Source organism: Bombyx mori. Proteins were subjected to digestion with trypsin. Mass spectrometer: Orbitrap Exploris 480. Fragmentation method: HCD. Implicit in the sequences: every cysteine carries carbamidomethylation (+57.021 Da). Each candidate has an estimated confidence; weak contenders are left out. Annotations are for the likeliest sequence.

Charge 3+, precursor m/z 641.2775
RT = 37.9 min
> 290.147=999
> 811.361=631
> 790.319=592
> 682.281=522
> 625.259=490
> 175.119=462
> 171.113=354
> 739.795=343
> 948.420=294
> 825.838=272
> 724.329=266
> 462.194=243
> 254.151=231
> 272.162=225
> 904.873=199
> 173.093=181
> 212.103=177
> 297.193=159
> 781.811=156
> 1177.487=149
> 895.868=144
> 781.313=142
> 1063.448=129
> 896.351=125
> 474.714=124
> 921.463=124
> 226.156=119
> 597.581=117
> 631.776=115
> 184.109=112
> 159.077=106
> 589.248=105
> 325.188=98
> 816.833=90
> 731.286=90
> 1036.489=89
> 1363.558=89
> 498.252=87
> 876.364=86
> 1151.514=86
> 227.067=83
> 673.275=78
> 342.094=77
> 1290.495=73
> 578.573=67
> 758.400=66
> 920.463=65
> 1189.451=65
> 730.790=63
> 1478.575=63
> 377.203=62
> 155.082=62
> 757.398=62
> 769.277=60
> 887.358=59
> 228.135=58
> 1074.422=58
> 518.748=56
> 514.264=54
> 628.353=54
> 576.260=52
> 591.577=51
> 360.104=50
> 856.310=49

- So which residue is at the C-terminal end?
  Arginine, symbol R.

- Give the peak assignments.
  155.082 -> TA-H2O internal, 159.077 -> GT internal, 171.113 -> b2, 173.093 -> TA internal, 175.119 -> y1, 254.151 -> b3-H2O, 272.162 -> b3, 290.147 -> y2, 325.188 -> b4-H2O, 462.194 -> y4, 474.714 -> y8²⁺, 589.248 -> y10²⁺, 625.259 -> y5, 673.275 -> y12-H2O²⁺, 682.281 -> y12²⁺, 724.329 -> y6, 730.790 -> y13-H2O²⁺, 731.286 -> y13-NH3²⁺, 739.795 -> y13²⁺, 781.313 -> y14-H2O²⁺, 781.811 -> y14-NH3²⁺, 790.319 -> y14²⁺, 811.361 -> y7, 825.838 -> y15²⁺, 876.364 -> y16²⁺, 895.868 -> y17-H2O²⁺, 896.351 -> y17-NH3²⁺, 904.873 -> y17²⁺, 948.420 -> y8, 1063.448 -> y9, 1177.487 -> y10, 1363.558 -> y12, 1478.575 -> y13

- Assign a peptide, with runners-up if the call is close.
  LGTATDGENDHSVYGDDR (confidence 99%)

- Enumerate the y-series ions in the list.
  y1, y2, y4, y5, y6, y7, y8, y9, y10, y12, y13, y14, y15, y16 and y17.

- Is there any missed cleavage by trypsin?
  None were missed.

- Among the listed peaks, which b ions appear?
  b2 and b3.

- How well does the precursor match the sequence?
  Calculated m/z: 641.2768; error: +1.1 ppm.